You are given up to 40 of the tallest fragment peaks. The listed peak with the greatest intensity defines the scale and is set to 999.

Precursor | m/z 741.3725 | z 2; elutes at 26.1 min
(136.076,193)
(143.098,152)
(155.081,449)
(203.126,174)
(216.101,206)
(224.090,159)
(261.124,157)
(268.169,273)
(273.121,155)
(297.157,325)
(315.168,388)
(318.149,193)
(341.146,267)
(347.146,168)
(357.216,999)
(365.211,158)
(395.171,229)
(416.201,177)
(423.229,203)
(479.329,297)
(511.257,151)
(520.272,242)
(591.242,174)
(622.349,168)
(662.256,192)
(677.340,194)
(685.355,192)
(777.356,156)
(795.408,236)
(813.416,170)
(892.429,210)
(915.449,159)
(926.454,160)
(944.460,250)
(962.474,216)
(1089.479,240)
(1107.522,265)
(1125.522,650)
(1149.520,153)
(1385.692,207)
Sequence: NTVLSGGTTMYPGIA (90%)
Calculated mass: 1480.7232 Da
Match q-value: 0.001
Precursor neutral mass: 1480.730 Da
Peak assignments: [(136.08, "immonium Y"), (155.08, "internal-PG"), (216.10, "b2"), (261.12, "internal-YP"), (268.17, "internal-PGI"), (297.16, "b3-H2O"), (315.17, "b3"), (318.15, "internal-YPG"), (357.22, "y4"), (520.27, "y5"), (813.42, "b9-H2O"), (892.43, "y9-H2O"), (944.46, "b10-H2O"), (962.47, "b10"), (1107.52, "b11-H2O"), (1125.52, "b11"), (1149.52, "y12-H2O")]

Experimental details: Sampled organism(s): Homo sapiens. Experimental condition: run type: fraction series; strain: IHW09013; material: HLA-homozygous B lymphoblastoid cells; medium: RPMI with 15% fetal bovine serum and sodium pyruvate; extract: HLA-DQ-bound peptides (SPVL3 antibody affinity eluate); fraction: RP-HPLC fraction 22. The peptides were measured without protease digestion. Measurements were performed with TripleTOF 5600 as the instrument.